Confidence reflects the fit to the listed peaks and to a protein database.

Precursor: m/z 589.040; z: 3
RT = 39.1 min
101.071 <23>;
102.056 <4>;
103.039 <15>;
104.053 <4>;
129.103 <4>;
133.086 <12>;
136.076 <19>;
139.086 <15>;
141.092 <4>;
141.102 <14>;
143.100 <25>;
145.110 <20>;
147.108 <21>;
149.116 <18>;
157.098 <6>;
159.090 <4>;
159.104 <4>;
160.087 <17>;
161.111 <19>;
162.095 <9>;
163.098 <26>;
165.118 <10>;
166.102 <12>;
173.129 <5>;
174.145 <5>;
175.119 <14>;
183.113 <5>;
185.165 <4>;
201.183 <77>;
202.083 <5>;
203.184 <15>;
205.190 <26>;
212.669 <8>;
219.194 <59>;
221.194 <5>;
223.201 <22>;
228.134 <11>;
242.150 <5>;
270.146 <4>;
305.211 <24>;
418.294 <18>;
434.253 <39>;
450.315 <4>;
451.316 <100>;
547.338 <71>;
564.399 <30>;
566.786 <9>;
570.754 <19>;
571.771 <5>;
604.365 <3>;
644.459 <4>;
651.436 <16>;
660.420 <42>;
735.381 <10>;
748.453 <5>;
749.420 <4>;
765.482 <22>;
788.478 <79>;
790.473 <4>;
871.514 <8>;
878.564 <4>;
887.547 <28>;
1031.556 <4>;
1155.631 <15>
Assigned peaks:
mz,ion
451.316,y1
564.399,y2
651.436,y3
765.482,y4
878.564,y5
434.253,b1
547.338,b2
660.420,b3
788.478,b4
887.547,b5
748.453,y4-17
101.071,imm(Q)
102.056,imm(E)
305.211,whole tag
Top candidate: [iTRAQ8plex]-ELLQVLNSLK[iTRAQ8plex] 0.99
Calculated monoisotopic mass: 1764.0970 Da
Bonds covered: 9 of 9
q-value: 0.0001
Protein: Multifunctional fusion protein (A0A3Q1FNP5)
Protein's organism: Acanthochromis polyacanthus
Neutral mass: 1764.098 Da
Residues whose order the peaks leave open: none

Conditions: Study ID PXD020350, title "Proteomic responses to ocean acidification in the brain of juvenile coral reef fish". Species of origin: Acanthochromis polyacanthus. Recorded for this sample: material: whole brain; time: juvenile, 5 weeks old; extract: protein, tryptic peptides, SCX fractionated; mixed channels: control and elevated CO2 (short-term, long-term, inter-generational) for sensitive and tolerant parental phenotypes. The proteins were cleaved with trypsin. The mass spectrometer used for acquisition was Q Exactive HF.